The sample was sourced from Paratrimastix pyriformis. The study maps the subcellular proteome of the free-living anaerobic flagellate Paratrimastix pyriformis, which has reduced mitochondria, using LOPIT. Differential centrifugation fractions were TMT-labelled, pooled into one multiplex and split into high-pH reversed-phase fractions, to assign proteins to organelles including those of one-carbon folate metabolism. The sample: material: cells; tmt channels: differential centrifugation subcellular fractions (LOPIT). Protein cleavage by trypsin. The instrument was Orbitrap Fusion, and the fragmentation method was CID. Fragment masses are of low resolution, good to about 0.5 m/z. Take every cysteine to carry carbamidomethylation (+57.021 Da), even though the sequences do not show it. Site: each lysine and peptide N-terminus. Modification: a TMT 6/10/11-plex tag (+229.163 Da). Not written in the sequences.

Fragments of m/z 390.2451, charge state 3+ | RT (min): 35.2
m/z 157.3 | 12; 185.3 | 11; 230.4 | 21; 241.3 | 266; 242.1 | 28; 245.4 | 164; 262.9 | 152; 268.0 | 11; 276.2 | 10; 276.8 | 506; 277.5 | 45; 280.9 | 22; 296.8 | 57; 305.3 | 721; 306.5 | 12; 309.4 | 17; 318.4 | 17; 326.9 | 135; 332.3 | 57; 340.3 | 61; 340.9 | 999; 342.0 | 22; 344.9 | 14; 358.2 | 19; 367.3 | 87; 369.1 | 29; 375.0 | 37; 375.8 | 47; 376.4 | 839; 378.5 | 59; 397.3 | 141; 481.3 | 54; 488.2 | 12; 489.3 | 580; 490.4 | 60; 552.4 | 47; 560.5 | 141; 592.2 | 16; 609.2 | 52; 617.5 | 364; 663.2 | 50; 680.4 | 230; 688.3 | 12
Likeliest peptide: HNAGALK
Estimated confidence: 99%
Other possibilities: none
Modifications: only the fixed ones; Calculated mass: 1167.7130 Da; Matched intensity: 85%; Backbone bonds with an ion: 6 of 6; Stretches of unproven order: none
Peak annotations: 241.3 = b2 2+ | 245.4 = y2 2+ | 276.8 = b3 2+ | 280.9 = y3 2+ | 305.3 = b4 2+ | 340.9 = b5 2+ | 367.3 = b1 | 376.4 = y1 | 397.3 = b6 2+ | 481.3 = b2 | 489.3 = y2 | 490.4 = y2 isotope | 552.4 = b3 | 560.5 = y3 | 609.2 = b4 | 617.5 = y4 | 680.4 = b5